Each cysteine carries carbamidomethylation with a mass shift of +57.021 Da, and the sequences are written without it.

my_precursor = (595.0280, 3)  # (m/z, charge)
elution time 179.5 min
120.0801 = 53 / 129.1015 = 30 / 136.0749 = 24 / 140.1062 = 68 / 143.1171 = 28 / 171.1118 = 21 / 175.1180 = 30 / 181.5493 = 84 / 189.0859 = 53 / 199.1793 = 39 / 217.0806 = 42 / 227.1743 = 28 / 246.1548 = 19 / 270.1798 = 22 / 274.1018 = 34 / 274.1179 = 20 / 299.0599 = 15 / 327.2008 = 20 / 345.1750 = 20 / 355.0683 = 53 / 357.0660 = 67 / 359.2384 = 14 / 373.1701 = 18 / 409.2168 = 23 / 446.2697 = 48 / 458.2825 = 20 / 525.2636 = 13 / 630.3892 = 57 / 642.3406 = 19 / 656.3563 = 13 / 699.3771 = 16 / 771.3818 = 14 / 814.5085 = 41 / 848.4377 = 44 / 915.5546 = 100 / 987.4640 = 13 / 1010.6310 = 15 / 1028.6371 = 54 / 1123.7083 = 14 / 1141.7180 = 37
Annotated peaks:
mz,ion
143.12,VA-28 internal
171.11,VA internal
175.12,y_1
189.09,a_2
199.18,LL-28 internal
217.08,b_2
227.17,LL internal
246.15,y_2
270.18,VVA internal
274.10,b_3
327.20,GVVA internal
345.18,a_4
359.24,y_3
373.17,b_4
446.27,y_4
458.28,y_7^2+
525.26,b_6-18
630.39,y_5
642.34,b_7
814.51,y_6
915.55,y_7
1010.63,y_8-18
1028.64,y_8
1123.71,y_9-18
1141.72,y_9
ID: SEGVVAVLLTK[Propionyl]K[Propionyl]SLAR 90%
Molecular formula: C80H143N21O24
Mass error: +0.4 ppm
Backbone bonds with an ion: 12 of 15
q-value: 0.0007
Protein match: Fatty acid synthase (FASN, P49327)
Position in protein: 225-240
Species: Homo sapiens
Residues whose order the peaks leave open: S1-E2, V5-V7

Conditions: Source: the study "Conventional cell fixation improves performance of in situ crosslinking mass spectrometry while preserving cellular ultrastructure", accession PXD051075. Organisms in this study: Escherichia coli and Homo sapiens. Conditions of this sample: strain: A549; material: cells; treatment: no fixation; dose: 1 mM labeling reagent; time: 30 min labeling; medium: Ham's F-12K with 10% FBS. Enzymatic digestion was performed using trypsin. Note that the data were acquired on Orbitrap Eclipse with HCD fragmentation.